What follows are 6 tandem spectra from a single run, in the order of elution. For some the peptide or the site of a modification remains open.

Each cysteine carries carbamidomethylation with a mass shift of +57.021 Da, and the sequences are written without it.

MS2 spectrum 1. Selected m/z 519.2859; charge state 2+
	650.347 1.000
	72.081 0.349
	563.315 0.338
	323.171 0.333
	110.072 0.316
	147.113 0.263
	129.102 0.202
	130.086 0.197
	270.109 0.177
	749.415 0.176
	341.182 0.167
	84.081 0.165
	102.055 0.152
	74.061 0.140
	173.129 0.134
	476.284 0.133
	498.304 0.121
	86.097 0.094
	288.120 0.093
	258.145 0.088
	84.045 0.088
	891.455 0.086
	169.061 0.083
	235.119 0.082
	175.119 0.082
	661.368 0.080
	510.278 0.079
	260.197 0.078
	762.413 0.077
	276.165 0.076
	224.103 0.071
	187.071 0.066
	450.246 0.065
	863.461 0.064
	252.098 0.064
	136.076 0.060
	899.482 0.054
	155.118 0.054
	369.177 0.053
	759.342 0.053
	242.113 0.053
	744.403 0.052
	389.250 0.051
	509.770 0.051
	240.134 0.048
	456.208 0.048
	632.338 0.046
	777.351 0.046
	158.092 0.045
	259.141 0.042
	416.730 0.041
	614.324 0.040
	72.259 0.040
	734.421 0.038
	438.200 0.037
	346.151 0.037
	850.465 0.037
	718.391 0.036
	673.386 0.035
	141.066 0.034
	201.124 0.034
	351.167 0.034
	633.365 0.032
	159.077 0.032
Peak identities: 72.08 = Imm-V, 74.06 = Imm-T, 84.05 = Imm-E-H2O, 84.08 = Imm-K-NH3, 86.10 = Imm-L/I, 102.06 = Imm-E, 129.10 = y1-H2O+, 130.09 = y1-NH3+, 136.08 = Imm-Y, 147.11 = y1+, 258.15 = y2-H2O+, 498.30 = b4+, 510.28 = prec-H2O++, 661.37 = b5+, 734.42 = a6+, 744.40 = b6-H2O+, 762.41 = b6+, 863.46 = a7+, 891.46 = b7+
Proposed sequence: RLVEYTEK
ID confidence: 98%
Cleavages seen: 4 of 7
Source protein: Exo-1,4-beta glucosidase (PBR_0352, D8DY03)
Position in protein: 760-767
Species: Segatella baroniae
Precursor neutral mass: 1036.557 Da
Cleavage: one end was not made by the enzyme

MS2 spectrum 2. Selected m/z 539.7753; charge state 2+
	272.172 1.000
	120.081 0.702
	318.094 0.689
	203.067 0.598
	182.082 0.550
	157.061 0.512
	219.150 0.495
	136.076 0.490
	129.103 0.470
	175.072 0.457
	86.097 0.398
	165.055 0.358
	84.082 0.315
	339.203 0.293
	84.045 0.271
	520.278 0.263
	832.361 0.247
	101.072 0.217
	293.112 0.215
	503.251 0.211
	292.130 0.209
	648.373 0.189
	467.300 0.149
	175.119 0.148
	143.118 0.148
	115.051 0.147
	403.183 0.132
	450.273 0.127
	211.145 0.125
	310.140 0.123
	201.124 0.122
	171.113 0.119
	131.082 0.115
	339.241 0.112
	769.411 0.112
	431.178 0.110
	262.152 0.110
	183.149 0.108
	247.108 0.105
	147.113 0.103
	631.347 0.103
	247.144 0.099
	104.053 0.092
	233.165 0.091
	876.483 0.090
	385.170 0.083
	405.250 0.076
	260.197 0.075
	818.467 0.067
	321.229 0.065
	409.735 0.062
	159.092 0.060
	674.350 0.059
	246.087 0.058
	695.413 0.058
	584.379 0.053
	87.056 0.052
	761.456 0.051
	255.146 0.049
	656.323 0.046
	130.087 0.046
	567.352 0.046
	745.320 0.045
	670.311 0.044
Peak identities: 84.05 = Imm-Q-NH3, 84.08 = Imm-K-NH3, 86.10 = Imm-L/I, 101.07 = Imm-Q, 136.08 = Imm-Y, 175.07 = a2+, 182.08 = y1+, 203.07 = b2+, 292.13 = y2-H2O+, 293.11 = y2-NH3+, 310.14 = y2+, 318.09 = b3+, 339.20 = int PLQ, 339.24 = int IKP, 403.18 = a4+, 431.18 = b4+, 467.30 = int KPLQ, 503.25 = y4-NH3+, 520.28 = y4+, 631.35 = y5-NH3+, 648.37 = y5+, 656.32 = b6+, 761.46 = y6+, 769.41 = b7+, 876.48 = y7+
Proposed sequence: SDDIKPLQY
ID confidence: 99%
Cleavages seen: 7 of 8
Source protein: TPR domain protein (PBR_1107, D8E017)
Position in protein: 289-297
Species: Segatella baroniae
Precursor neutral mass: 1077.536 Da
Cleavage: one end was not made by the enzyme

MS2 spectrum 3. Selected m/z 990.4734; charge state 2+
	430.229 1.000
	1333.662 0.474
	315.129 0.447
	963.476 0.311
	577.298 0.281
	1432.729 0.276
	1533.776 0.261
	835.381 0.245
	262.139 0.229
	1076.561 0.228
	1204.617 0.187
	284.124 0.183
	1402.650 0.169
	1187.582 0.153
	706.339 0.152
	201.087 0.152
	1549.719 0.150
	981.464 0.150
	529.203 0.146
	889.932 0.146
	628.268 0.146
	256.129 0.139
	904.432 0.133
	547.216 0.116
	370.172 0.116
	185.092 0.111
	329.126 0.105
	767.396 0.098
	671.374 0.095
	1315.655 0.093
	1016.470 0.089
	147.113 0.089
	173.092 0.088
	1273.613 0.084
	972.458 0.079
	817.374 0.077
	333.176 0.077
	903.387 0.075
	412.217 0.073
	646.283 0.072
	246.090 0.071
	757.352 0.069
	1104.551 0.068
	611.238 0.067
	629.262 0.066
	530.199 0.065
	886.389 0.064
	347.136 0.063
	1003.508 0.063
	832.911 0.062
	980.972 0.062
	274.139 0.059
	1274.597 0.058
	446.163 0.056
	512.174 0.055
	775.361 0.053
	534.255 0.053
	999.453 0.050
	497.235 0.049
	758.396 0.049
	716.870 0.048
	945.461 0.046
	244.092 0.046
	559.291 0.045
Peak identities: 147.11 = y1+, 173.09 = a2+, 201.09 = b2+, 244.09 = int EN, 246.09 = int NM, 262.14 = y2+, 284.12 = int PAD, 315.13 = b3+, 329.13 = int NMT-H2O, 333.18 = y3+, 347.14 = int NMT, 412.22 = y4-H2O+, 430.23 = y4+, 529.20 = b5-H2O+, 534.26 = int KEEF, 547.22 = b5+, 559.29 = y5-H2O+, 577.30 = y5+, 629.26 = b6-NH3+, 646.28 = b6+, 706.34 = y6+, 716.87 = y12++, 767.40 = y13++, 775.36 = b13++, 817.37 = y7-H2O+, 832.91 = y14++, 835.38 = y7+, 889.93 = y15++, 903.39 = b8+, 945.46 = y8-H2O+, 963.48 = y8+, 980.97 = prec-H2O++, 981.46 = prec-NH3++, 1016.47 = b9+, 1076.56 = y9+, 1187.58 = y10-NH3+, 1204.62 = y10+, 1273.61 = b11+, 1315.66 = y11-H2O+, 1333.66 = y11+, 1402.65 = b12+, 1432.73 = y12+, 1533.78 = y13+, 1549.72 = b13+
Proposed sequence: AENMTVEQLKEEFPADK selected as M+1
ID confidence: 99%
Cleavages seen: 15 of 16
Source protein: Altronate oxidoreductase (PBR_1060, D8DSU1)
Position in protein: 259-275
Species: Segatella baroniae
Precursor neutral mass: 1978.932 Da (M+1 peak)

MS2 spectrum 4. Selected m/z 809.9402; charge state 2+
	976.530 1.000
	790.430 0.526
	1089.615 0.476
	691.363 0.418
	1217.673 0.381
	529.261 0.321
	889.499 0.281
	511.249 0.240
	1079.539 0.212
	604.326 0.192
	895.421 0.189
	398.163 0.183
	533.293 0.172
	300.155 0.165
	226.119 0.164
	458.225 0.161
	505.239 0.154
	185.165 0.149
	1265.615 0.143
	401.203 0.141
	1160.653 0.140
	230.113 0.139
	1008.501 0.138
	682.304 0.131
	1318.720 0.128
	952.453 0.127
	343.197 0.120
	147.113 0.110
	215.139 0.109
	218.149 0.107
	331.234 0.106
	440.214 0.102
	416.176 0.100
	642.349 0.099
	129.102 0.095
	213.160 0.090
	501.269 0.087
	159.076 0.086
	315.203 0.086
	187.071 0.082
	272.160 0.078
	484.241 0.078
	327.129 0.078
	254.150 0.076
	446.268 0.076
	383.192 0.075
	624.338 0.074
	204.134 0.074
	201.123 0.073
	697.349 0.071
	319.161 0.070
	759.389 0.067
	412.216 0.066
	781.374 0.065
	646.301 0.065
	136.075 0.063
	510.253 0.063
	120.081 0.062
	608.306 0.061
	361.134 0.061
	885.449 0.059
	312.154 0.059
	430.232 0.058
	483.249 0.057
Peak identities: 129.10 = y1-H2O+, 147.11 = y1+, 159.08 = a2+, 187.07 = b2+, 201.12 = y2-NH3+, 215.14 = int LT, 218.15 = y2+, 230.11 = int TGA, 272.16 = a3+, 300.16 = b3+, 331.23 = y3+, 343.20 = int LTGA, 361.13 = int SASD, 383.19 = b4-H2O+, 401.20 = b4+, 430.23 = a5+, 440.21 = b5-H2O+, 458.23 = b5+, 501.27 = a6+, 511.25 = b6-H2O+, 529.26 = b6+, 533.29 = y5+, 604.33 = y6+, 624.34 = b7-H2O+, 642.35 = b7+, 691.36 = y7+, 790.43 = y8+, 889.50 = y9+, 976.53 = y10+, 1089.62 = y11+, 1160.65 = y12+, 1217.67 = y13+, 1318.72 = y14+
Proposed sequence: ADLTGAISVVSASDIAK selected as M+1
ID confidence: 99%
Cleavages seen: 14 of 16
Source protein: TonB-dependent outer membrane receptor (PBR_2400, D8DUK7)
Position in protein: 101-117
Species: Segatella baroniae
Precursor neutral mass: 1617.866 Da (M+1 peak)

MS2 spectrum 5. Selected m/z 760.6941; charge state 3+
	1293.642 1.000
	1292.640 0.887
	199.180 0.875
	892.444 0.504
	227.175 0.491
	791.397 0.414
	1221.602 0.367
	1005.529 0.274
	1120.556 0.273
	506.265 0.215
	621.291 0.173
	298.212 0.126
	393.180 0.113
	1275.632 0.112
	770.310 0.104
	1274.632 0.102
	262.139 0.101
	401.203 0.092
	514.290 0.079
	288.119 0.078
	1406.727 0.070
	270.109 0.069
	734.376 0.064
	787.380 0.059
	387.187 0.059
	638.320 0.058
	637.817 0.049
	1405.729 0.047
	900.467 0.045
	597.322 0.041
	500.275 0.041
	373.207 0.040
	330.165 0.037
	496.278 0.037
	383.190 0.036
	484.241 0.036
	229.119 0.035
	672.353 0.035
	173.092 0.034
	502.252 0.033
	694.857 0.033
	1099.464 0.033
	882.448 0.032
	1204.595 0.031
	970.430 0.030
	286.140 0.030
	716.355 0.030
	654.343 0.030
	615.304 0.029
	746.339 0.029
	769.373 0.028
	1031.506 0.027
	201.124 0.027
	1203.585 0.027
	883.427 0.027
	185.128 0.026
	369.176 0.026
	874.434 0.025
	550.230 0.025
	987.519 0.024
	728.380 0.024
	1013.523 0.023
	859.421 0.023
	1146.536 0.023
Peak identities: 506.27 = b5+, 550.23 = y4+, 770.31 = y6+, 970.43 = y8+, 1099.46 = y9+, 1292.64 = b12-NH3+, 1293.64 = b12-NH3+ isotope
Proposed sequence: FLSTGGTQQFIESLGYDCQK selected as M+1
ID confidence: 40%
Precursor neutral mass: 2279.060 Da (M+1 peak)

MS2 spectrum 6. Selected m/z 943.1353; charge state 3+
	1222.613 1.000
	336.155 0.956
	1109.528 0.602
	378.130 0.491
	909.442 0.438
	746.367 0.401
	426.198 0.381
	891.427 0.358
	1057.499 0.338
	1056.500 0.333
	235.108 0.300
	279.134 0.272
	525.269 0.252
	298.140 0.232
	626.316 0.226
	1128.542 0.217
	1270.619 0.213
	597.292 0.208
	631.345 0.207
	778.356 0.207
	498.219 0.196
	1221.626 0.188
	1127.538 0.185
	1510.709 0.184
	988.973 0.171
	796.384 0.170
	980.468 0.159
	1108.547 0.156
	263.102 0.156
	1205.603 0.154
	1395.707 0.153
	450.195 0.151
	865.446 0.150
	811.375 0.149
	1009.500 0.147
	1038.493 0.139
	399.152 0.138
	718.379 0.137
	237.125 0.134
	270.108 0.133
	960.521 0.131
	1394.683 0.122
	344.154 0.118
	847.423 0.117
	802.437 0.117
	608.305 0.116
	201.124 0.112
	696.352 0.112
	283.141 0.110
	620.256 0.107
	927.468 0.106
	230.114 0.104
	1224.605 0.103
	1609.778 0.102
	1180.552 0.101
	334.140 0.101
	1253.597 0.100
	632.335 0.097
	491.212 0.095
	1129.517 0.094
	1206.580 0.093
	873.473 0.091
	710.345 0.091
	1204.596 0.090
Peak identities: 235.11 = a2+, 263.10 = b2+, 298.14 = int PAE, 336.16 = y3+, 426.20 = int PAEQ, 450.20 = y4+, 525.27 = int PAEQV, 626.32 = int PAEQVT, 891.43 = b8+, 980.47 = y9+, 1009.50 = b19-H2O++, 1038.49 = b9+, 1109.53 = b10+, 1204.60 = b11-H2O+, 1222.61 = b11+
Proposed sequence: N(deam)FSADKNIFAIPAEQVTSTITQNPGY
ID confidence: 85%
Cleavages seen: 8 of 25
Source protein: Outer membrane protein (PBR_0331, D8DXY2)
Position in protein: 512-537
Species: Segatella baroniae
Precursor neutral mass: 2826.384 Da

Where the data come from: organism=Segatella baroniae B14. Experimental condition: strain: B14; material: cells; medium: M2-B. Proteins were digested with trypsin. The spectra come from Q Exactive HF, and fragmentation was by HCD.